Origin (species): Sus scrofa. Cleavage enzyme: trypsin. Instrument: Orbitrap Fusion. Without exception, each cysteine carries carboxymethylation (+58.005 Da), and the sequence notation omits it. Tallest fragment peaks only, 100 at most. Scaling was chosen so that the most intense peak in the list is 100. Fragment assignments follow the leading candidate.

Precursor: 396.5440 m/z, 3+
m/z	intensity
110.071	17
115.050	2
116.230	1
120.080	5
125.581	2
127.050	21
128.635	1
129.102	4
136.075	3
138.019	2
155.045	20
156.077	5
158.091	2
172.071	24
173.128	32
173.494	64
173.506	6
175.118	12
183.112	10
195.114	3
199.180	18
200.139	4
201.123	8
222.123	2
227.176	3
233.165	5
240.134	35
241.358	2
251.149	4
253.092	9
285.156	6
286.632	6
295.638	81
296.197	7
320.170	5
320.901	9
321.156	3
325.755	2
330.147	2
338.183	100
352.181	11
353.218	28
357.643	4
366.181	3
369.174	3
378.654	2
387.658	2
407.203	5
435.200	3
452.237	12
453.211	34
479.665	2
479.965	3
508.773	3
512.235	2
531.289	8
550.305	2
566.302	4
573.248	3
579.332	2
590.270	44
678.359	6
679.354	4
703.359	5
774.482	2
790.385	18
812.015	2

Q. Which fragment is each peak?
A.
| m/z | ion |
|---|---|
| 175.118 | y1+ +R |
| 338.183 | y2+ +Y |
| 453.211 | y3+ +N[Deamidated] |
| 590.270 | y4+ +H |
| 295.638 | y4++ |
| 703.359 | y5+ +I |
| 352.181 | y5++ |
| 790.385 | y6+ +S |
| 452.237 | y7++ +I |
| 508.773 | y8++ +L |
| 172.071 | b2+ +GN |
| 285.156 | b3+ +L |
| 158.091 | y1-NH3+ |
| 320.170 | y2-H2O+ |
| 321.156 | y2-NH3+ |
| 435.200 | y3-H2O+ |
| 573.248 | y4-NH3+ |
| 155.045 | b2-NH3+ |
| 173.128 | int(IS-CO) |
| 183.112 | int(IS-H2O) |
| 199.180 | int(LI-CO) |
| 201.123 | int(IS) |
| 227.176 | int(LI) |
| 251.149 | int(IH) |
| 253.092 | int(HN[Deamidated]) |
| 110.071 | imm H |
| 136.075 | imm Y |

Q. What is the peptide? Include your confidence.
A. GNLISIHN[Deamidated]YR
Confidence in the match: almost certain

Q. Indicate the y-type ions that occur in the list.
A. y1, y2, y3, y4, y5, y6, y7 and y8.